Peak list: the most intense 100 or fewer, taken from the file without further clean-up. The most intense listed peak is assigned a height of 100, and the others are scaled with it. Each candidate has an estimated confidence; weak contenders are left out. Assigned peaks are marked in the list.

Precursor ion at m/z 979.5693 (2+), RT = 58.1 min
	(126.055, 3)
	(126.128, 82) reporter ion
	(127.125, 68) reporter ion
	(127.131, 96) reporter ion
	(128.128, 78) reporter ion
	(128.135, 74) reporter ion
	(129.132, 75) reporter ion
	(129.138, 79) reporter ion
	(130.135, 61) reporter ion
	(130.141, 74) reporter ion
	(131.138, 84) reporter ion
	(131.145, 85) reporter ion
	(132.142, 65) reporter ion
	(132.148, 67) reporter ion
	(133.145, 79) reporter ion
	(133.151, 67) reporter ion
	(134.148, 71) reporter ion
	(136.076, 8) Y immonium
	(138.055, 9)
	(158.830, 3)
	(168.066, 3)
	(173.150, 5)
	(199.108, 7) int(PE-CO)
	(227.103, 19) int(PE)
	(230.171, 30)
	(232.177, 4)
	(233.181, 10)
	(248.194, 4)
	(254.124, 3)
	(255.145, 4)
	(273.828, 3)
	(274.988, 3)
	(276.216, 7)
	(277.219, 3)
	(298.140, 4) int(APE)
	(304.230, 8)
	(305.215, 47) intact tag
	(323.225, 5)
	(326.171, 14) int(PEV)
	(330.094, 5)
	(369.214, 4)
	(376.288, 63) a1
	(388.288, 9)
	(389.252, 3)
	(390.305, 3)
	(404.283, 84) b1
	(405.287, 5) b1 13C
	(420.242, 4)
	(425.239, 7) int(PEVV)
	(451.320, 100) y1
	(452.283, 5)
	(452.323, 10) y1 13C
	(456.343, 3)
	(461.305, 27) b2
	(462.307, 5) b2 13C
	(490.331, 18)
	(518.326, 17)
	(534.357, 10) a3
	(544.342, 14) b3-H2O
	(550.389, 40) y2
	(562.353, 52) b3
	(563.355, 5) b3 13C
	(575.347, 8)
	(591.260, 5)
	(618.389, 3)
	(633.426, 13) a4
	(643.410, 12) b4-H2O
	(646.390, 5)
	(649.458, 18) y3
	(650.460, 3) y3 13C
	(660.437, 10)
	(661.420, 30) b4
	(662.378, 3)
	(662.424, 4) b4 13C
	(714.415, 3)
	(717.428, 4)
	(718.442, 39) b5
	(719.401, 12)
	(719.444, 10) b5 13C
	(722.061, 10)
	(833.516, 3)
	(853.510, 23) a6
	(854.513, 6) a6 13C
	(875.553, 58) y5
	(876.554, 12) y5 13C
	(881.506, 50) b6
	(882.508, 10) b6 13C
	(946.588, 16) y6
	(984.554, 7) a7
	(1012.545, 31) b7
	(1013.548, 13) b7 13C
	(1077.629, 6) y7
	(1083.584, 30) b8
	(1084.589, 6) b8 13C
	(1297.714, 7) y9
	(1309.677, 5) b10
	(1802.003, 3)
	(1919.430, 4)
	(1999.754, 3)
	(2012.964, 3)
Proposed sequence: (+304.21)-VGTVGYMAPEVVK(+304.21)
Estimated confidence: 0.99
Mods: a TMTpro tag on the N-terminus and a TMTpro tag on K13
Stretches of unproven order: P9-E10

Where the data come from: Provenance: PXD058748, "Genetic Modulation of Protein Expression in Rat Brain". The sample derives from Rattus norvegicus. Conditions of this sample: material: whole brain. Peptides were produced with trypsin as the protease. Fragmentation by HCD; spectra measured on Orbitrap Fusion.